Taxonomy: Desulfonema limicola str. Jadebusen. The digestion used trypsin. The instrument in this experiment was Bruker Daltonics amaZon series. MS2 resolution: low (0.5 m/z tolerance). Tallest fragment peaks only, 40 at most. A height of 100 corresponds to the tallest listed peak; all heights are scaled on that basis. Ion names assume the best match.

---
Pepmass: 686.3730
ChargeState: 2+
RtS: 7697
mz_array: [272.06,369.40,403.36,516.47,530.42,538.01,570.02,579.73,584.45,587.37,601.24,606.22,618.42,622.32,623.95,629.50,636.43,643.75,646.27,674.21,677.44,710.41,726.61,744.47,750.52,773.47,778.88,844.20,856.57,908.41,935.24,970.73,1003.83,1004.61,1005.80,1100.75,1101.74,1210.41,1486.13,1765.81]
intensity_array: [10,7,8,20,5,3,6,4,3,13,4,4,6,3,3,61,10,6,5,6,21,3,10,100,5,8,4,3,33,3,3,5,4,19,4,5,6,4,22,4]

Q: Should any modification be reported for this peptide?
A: None.

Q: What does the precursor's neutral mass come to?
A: Using (m/z − 1.00728) × 2, the mass is 1370.731 Da.

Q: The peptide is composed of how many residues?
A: The peptide has 12 residues.

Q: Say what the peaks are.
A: 369.40 b4, 403.36 y3, 516.47 b5, 538.01 y9 2+, 587.37 y10 2+, 629.50 b6, 677.44 precursor-H2O 2+, 726.61 b7, 856.57 y7, 1100.75 b10

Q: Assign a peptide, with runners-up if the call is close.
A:
1. VVVAFLPNEMPR | 99%

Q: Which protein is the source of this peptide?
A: Sulfite reductase, dissimilatory-type, subunit beta (dsrB, A0A975GFU4), residues 301 to 312.